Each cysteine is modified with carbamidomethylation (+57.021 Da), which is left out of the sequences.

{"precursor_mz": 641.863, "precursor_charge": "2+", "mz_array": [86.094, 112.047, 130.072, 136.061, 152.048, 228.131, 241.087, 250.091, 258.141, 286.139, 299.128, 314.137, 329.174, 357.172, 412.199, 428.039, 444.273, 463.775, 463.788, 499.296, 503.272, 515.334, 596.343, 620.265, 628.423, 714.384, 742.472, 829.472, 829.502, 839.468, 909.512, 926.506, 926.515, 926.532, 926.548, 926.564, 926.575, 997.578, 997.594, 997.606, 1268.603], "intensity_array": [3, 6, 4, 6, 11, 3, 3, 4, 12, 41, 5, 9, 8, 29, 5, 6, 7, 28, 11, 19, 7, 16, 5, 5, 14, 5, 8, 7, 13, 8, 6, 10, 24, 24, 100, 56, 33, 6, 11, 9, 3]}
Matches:
  ADVAPSNLAIVGR [strong]
Modifications: none; Chemical formula: C55H95N17O18; Explained intensity: 51%; Cleavages seen: 6 of 12; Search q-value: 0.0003; Species: Escherichia coli; Measured neutral mass: 1281.711 Da; Stretches of unproven order: A1-V3, A9-R13
Interpreted peaks: y9 at 926.55; b3 at 286.14; b4 at 357.17; y9++ at 463.78; y10++ at 499.30; y5 at 515.33; y6 at 628.42; y8 at 829.50; a3 at 258.14; y7 at 742.47; y9-NH3 at 909.51; y10 at 997.58; internal-PSNLAI at 596.34; imm L/I at 86.09

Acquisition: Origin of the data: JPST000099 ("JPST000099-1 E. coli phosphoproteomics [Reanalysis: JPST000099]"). Sampled organism(s): Escherichia coli. Conditions of this sample: extract: phosphopeptide enrichment. Enzyme used for proteolysis: trypsin. The experiment used TripleTOF 5600 as its mass spectrometer.